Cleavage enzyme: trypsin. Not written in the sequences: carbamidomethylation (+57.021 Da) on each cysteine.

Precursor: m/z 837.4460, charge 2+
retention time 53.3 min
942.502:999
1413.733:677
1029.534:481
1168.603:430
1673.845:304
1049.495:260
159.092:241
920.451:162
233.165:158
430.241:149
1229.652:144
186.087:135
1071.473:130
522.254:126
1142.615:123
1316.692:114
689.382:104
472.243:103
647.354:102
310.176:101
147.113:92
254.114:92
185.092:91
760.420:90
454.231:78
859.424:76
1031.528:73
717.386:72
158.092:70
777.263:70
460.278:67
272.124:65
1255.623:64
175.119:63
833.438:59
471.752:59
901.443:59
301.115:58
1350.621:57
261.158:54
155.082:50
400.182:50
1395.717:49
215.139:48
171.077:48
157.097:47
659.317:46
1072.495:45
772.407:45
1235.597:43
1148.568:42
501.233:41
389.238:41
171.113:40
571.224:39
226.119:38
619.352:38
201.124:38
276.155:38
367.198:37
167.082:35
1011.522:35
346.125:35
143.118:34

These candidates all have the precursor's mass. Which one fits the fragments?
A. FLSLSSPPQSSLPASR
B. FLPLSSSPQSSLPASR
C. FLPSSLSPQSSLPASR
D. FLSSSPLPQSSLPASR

The answer is C. Number of matched b and y ions: 7 for A, 9 for B, 11 for C and 8 for D.

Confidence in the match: confident
Fragment ions:
mz,ion
157.097,int. PS-CO
158.092,y1-NH3
167.082,int. PS-H2O
175.119,y1
185.092,int. PS
201.124,int. SL
226.119,int. PQ
233.165,a2
254.114,int. PSS-H2O
261.158,b2
272.124,int. PSS
400.182,int. SPQS
430.241,y4
471.752,y9^2
472.243,int. PSSLS
717.386,y7
942.502,y9
1011.522,y10-H2O
1029.534,y10
1142.615,y11
1229.652,y12
1316.692,y13
1395.717,b14-NH3
1413.733,y14